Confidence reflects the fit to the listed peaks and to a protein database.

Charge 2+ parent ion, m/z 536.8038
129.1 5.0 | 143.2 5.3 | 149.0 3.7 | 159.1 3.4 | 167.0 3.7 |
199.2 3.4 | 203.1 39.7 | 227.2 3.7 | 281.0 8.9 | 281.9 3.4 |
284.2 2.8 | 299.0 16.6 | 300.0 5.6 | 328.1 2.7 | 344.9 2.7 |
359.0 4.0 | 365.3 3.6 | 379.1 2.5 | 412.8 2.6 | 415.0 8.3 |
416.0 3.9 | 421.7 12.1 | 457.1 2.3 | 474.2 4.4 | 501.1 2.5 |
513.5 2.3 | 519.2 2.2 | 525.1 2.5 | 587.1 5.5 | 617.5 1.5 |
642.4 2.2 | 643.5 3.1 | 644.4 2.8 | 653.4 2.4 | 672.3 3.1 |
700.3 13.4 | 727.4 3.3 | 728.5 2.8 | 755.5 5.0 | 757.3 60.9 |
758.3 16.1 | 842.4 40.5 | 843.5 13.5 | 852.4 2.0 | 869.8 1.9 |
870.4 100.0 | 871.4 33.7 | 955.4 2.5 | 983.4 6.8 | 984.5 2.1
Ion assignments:
* 870.4 = y8+ or b8+
* 757.3 = b7+
* 842.4 = a8+
* 203.1 = y2+
* 758.3 = b7+ iso1
* 700.3 = b6+
* 983.4 = b9+
* 755.5 = y7+
* 474.2 = b4+
* 672.3 = a6+
* 457.1 = b4-NH3+
* 984.5 = b9+ iso1
ID: DSDRILGILA - near certain
Mods: none | Precursor mass error: +0.6 ppm | Bond coverage: 6 of 9 | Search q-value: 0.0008 | Observed mass: 1071.593 Da | Specificity: one end was not made by the enzyme | Stretches of unproven order: D1-D3

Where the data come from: Proteins were proteolysed with trypsin. Acquired on Orbitrap Fusion with HCD. Fragments were measured at unit resolution, so match them within 0.5 m/z.